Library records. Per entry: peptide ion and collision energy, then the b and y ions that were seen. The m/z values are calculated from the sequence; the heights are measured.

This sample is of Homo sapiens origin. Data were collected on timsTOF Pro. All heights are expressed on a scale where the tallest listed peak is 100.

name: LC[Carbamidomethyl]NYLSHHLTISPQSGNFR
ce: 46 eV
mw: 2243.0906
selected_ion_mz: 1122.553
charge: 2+
ions:
  274.122: 88  # b2
  322.187: 36  # y2
  493.252: 39  # y4
  551.228: 80  # b4
  580.284: 38  # y5
  805.395: 42  # y7
  888.403: 19  # b7
  892.427: 64  # y8
  1025.462: 70  # b8
  1106.559: 100  # y10
  1138.546: 67  # b9
  1219.643: 42  # y11
  1352.678: 42  # b11
  1356.702: 73  # y12
  1664.821: 72  # b14

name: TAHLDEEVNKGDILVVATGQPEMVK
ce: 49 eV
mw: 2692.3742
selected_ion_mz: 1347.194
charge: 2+
ions:
  538.262: 67  # b5
  603.317: 100  # y5
  667.305: 76  # b6
  895.416: 43  # b8
  1009.458: 43  # b9
  1059.550: 49  # y10
  1137.553: 78  # b10

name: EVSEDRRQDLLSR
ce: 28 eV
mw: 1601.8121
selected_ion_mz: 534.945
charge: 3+
ions:
  366.206: 38  # y6^2
  375.235: 21  # y3
  436.715: 29  # b7^2
  444.257: 100  # y7^2
  488.319: 77  # y4
  522.307: 65  # y8^2
  558.257: 37  # b9^2
  560.220: 89  # b5
  579.821: 27  # y9^2
  603.346: 52  # y5
  614.799: 37  # b10^2
  644.342: 28  # y10^2
  671.341: 27  # b11^2
  687.858: 19  # y11^2
  714.857: 36  # b12^2
  716.321: 9  # b6
  731.405: 50  # y6
  887.506: 8  # y7

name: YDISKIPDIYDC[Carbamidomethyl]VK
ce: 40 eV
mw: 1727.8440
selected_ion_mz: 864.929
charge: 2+
ions:
  246.181: 47  # y2
  279.098: 45  # b2
  479.214: 100  # b4
  607.309: 23  # b5
  912.413: 24  # y7
  1250.645: 53  # y10